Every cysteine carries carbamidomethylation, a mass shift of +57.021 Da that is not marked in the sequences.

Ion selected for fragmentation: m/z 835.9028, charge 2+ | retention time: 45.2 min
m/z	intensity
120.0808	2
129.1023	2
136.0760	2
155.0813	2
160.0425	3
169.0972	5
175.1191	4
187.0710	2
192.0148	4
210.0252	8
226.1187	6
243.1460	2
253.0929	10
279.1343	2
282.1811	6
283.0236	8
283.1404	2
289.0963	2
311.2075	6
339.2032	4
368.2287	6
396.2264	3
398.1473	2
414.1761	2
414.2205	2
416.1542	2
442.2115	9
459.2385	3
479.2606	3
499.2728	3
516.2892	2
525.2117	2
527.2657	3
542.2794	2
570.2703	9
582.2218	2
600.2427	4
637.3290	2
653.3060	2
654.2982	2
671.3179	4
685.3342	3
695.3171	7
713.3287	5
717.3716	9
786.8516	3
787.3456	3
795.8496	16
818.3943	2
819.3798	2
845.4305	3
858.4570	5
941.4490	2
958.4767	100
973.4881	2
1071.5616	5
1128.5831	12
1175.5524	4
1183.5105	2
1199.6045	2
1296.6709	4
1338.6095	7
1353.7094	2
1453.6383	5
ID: GEMGPAGIP(+15.99)GAP(+15.99)GLMGAR (0.80); or GEMGPAGIP(+15.99)GAPGLM(+15.99)GAR (0.10)
Positional isomers that this scan does not fully resolve.
Interpreted peaks for the first candidate: GP internal = 155.0813; PA internal = 169.0972; y1 = 175.1191; b2 = 187.0710; GPA internal = 226.1187; GPAG internal = 283.1404; PAGI internal = 339.2032; b6-H2O = 525.2117; b7 = 600.2427; a8 = 685.3342; b8-H2O = 695.3171; b8 = 713.3287; y7 = 717.3716; y9 = 845.4305; y10-NH3 = 941.4490; y10 = 958.4767; y11 = 1071.5616; y12 = 1128.5831; y14 = 1296.6709

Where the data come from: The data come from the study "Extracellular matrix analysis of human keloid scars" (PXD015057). The biological material was derived from Homo sapiens. Sample details: material: dermis (de-epithelialized skin); extract: 0.5 M sodium chloride (loosely bound ECM fraction). The protease here was trypsin. Acquisition instrument: Q Exactive.